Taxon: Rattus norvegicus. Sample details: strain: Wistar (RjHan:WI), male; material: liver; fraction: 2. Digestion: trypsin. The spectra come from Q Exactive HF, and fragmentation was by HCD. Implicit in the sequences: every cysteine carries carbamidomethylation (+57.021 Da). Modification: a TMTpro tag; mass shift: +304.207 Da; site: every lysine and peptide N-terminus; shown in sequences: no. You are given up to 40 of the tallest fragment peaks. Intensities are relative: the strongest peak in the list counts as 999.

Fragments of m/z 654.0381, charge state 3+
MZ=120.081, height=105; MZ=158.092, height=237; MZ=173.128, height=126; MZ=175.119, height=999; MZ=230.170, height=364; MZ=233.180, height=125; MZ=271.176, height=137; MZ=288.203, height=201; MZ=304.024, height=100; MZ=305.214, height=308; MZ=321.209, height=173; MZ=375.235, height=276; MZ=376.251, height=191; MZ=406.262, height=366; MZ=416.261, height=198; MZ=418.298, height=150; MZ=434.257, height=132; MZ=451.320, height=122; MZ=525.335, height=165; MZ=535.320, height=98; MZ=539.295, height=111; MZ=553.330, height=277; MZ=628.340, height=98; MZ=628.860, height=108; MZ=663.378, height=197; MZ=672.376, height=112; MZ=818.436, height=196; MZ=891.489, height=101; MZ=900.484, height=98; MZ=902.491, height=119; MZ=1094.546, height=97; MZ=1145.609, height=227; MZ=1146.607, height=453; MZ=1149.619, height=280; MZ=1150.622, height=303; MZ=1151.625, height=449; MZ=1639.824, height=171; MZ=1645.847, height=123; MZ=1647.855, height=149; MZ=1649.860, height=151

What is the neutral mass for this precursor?
Evaluating 3 × (m/z − 1.00728) gives 1959.092 Da.

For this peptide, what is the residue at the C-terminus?
Arginine, R.

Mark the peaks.
175.12 -> y1 +R; 288.20 -> y2 +L; 375.24 -> y3 +S; 818.44 -> y7; 1094.55 -> y9 +FE; 434.26 -> b1 +E; 628.86 -> b5^2; 672.38 -> b6^2 +S; 158.09 -> y1-NH3; 271.18 -> y2-NH3; 406.26 -> a1; 120.08 -> Imm-F; 305.21 -> whole tag

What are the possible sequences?
1. EKFENSIESLR [99%]

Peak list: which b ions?
b1, b5 and b6.